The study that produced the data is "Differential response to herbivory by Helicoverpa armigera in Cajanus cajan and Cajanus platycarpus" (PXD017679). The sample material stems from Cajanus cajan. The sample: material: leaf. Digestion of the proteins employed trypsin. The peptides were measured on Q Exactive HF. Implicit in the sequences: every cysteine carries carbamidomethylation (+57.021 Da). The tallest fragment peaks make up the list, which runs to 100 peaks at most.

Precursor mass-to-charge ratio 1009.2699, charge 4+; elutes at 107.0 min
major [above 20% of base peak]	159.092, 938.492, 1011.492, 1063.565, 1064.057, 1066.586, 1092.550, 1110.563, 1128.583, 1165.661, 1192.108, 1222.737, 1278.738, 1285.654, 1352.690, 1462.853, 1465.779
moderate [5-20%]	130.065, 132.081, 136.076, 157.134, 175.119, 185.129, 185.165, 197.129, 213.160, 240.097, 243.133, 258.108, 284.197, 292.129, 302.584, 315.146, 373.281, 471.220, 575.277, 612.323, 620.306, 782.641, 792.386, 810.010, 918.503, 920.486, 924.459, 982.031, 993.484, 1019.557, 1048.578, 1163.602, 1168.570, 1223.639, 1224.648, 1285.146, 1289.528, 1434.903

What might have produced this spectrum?
AIVVGDHTMSVLEIWGAEYQEQDAILVKPESHDILK
Conf.: confident

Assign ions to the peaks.
136.076 = imm. Y, 157.134 = a2, 159.092 = imm. W, 185.129 = b2, 185.165 = internal-IV-CO, 213.160 = internal-IV, 240.097 = internal-QE-H2O, 243.133 = internal-LE, 258.108 = internal-QE, 284.197 = b3, 292.129 = internal-YQ, 315.146 = internal-WGA, 373.281 = y3, 612.323 = b12^2, 920.486 = y8-H2O, 924.459 = b9, 938.492 = y8, 982.031 = y17^2, 993.484 = b10-H2O, 1011.492 = b10, 1048.578 = y9-H2O, 1063.565 = y18^2, 1066.586 = y9, 1092.550 = b11-H2O, 1110.563 = b11, 1163.602 = y20^2, 1165.661 = y10, 1192.108 = y21^2, 1223.639 = b12, 1224.648 = b12 M+1, 1278.738 = y11, 1285.146 = y22^2, 1285.654 = y22^2 M+1, 1352.690 = b13, 1462.853 = y13, 1465.779 = b14

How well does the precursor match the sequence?
Computed m/z 1009.2699, giving 0.0 ppm error.

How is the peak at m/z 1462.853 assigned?
The peak at m/z 1462.853 belongs to y13, i.e. the last 13 residues (AILVKPESHDILK), charge 1+.